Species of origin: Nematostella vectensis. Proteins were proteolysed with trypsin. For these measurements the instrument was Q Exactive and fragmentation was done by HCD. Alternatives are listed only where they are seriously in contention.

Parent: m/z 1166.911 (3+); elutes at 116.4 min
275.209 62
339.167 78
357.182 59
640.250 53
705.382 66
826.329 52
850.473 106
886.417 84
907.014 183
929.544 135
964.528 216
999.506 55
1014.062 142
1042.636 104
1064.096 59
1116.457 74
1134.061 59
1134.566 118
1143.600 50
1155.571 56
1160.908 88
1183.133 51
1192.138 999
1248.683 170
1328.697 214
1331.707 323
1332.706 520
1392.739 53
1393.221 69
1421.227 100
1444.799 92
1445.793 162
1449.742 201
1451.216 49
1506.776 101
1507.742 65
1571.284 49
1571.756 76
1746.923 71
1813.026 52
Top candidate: EVEENGGQC(cam)LPC(cam)VVDIRDESAVLGAVQEAVKK 99%
Elemental formula: C146H244N42O53S2
Theoretical neutral mass: 3497.7130 Da
Source protein: Hydroxysteroid dehydrogenase-like protein 2 (NEMVEDRAFT_v1g184356, A7S138)
Location: 59-90
Stretches of unproven order: E1-E3, P11-V13, R17-V22, G24-V30
Peak identities: 275.209 y2; 929.544 y9; 1042.636 y10; 850.473 y16++; 1813.026 y17; 907.014 y17++; 964.528 y18++; 1014.062 y19++; 1192.138 y22++; 1248.683 y23++; 1328.697 y24++; 1392.739 y25++; 1421.227 y26++; 1449.742 y27++; 1506.776 y28++; 1571.284 y29++; 1116.457 b10; 1183.133 y22-H2O++; 826.329 b8-NH3; 1160.908 precursor-H2O+++
Likely also present: ELNVESDVLPLDTSISTIQEK [z=2] - 705.382 y6; 886.417 b8; 999.506 b9; 1331.707 y12; 1444.799 y13